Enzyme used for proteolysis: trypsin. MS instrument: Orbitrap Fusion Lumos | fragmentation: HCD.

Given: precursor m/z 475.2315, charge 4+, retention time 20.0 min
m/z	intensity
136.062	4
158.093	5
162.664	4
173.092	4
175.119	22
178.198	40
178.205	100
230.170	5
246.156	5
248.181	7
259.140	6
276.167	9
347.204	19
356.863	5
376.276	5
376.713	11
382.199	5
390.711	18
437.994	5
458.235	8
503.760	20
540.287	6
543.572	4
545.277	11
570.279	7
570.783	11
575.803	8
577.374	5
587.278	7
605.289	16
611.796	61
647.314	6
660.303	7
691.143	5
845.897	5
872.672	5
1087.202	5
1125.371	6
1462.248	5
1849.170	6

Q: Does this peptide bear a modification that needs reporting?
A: Yes. Mods: a TMT 6/10/11-plex tag on the N-terminus and carbamidomethylation on C4.

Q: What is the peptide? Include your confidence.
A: [TMT6plex]-RPHC[Carbamidomethyl]PETDAEEATR
Match probability: 99%

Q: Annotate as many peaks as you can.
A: y1-17 = 158.09; int. AT = 173.09; y1 = 175.12; cleaved tag = 230.17; y2-17 = 259.14; y2 = 276.17; y3 = 347.20; b4-17^2 = 382.20; b4^2 = 390.71; y4-18 = 458.24; b6^2 = 503.76; b7-18^2 = 545.28; y5-18 = 587.28; y5 = 605.29; b8^2 = 611.80; b9^2 = 647.31

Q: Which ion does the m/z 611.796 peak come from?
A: m/z 611.796 is due to b8^2, that is, the first 8 residues (RPHCPETD), charge 2+.